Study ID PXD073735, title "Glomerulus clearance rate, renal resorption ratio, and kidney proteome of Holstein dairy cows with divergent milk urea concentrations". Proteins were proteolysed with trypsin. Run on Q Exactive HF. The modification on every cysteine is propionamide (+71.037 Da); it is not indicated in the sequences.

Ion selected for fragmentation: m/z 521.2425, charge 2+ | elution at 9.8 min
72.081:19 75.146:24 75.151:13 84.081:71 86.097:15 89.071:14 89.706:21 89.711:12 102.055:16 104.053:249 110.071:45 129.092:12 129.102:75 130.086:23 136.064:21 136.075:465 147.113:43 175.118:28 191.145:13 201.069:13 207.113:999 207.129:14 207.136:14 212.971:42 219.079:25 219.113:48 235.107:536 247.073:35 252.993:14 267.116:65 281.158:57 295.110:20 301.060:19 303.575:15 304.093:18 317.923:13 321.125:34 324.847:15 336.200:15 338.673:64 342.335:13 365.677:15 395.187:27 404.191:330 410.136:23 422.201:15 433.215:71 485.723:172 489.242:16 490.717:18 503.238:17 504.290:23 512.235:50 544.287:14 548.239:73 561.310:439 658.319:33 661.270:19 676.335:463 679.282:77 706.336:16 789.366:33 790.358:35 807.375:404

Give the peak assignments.
147.113 (y1), 504.290 (y4), 561.310 (y5), 281.158 (y5^2+), 676.335 (y6), 338.673 (y6^2+), 807.375 (y7), 404.191 (y7^2+), 485.723 (y8^2+), 235.107 (b2), 129.102 (y1-H2O), 130.086 (y1-NH3), 544.287 (y5-NH3), 658.319 (y6-H2O), 789.366 (y7-H2O), 395.187 (y7-H2O^2+), 207.113 (a2), 512.235 (p-H2O^2+), 219.079 (int(MD-CO)), 247.073 (int(MD)), 267.116 (int(YM-CO)), 295.110 (int(YM)), 304.093 (int(MDG)), 410.136 (int(YMD)), 84.081 (immonium K-NH3), 104.053 (immonium M), 136.075 (immonium Y)

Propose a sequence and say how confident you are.
AYMDGSNRK (very high, 99%)

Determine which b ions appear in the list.
b2.

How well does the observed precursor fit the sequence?
The mass error is -0.5 ppm, as the calculated m/z is 521.2427.